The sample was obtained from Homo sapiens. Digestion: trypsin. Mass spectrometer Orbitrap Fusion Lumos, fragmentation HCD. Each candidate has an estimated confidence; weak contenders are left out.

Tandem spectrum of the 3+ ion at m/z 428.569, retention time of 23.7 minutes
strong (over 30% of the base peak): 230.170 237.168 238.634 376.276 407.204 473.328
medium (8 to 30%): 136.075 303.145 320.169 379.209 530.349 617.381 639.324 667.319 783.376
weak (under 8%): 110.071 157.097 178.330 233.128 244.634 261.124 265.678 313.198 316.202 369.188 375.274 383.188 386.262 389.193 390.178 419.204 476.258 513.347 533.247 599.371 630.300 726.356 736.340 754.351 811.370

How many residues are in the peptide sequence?
Peptide length = 9 residues.

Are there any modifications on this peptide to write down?
Yes. Modification(s): a TMT 6/10/11-plex tag on K9.

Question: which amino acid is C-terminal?
K, that is, lysine.

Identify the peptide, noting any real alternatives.
YRSPYSGPK[TMT6plex], probability 99%

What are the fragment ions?
136.075 = Imm-Y | 230.170 = tag ion | 233.128 = int. PY-CO | 237.168 = y(2)++ | 261.124 = int. PY | 265.678 = y(3)++ | 303.145 = b(2)-NH3 | 320.169 = b(2) | 376.276 = y(1) | 379.209 = a(3) | 389.193 = b(3)-H2O | 390.178 = b(3)-NH3 | 407.204 = b(3) | 473.328 = y(2) | 530.349 = y(3) | 599.371 = y(4)-H2O | 617.381 = y(4) | 639.324 = a(5) | 667.319 = b(5) | 726.356 = a(6) | 736.340 = b(6)-H2O | 754.351 = b(6) | 783.376 = a(7) | 811.370 = b(7)